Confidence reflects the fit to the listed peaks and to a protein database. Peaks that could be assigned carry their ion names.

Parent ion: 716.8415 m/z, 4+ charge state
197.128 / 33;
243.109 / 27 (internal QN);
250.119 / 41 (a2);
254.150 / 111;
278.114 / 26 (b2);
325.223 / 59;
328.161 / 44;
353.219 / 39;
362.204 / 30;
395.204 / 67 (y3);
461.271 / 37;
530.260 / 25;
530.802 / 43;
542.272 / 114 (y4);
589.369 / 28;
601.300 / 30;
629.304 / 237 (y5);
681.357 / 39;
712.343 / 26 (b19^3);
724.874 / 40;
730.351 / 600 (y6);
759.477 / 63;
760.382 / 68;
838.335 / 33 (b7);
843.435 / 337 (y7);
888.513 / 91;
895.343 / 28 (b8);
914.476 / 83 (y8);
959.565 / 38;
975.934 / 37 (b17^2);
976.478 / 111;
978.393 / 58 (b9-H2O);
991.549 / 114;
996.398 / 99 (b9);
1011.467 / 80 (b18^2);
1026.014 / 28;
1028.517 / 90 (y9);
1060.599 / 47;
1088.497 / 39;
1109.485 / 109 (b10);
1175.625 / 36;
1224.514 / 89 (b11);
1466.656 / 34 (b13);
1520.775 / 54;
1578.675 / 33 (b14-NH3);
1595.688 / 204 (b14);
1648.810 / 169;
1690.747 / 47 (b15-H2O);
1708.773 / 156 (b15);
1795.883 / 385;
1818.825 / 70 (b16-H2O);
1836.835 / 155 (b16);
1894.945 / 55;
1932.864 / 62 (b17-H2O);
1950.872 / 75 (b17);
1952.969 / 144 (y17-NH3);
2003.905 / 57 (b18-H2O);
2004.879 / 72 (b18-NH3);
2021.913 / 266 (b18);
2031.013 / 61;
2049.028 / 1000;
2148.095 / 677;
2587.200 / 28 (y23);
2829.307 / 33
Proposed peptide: NYDRDSSGTIDKNELQNALTSFGYR 99%
Modifications: none; Source protein: EF-hand domain-containing protein (NEMVEDRAFT_v1g236562, A7RRG9); Residues: 90-114; Species: Nematostella vectensis; Precursor neutral mass: 2863.337 Da

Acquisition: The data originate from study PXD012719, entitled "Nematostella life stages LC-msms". Organism(s): Nematostella vectensis. Enzyme used for proteolysis: trypsin. For these measurements the instrument was Q Exactive. Note that fragments of known charge are reported as if singly charged.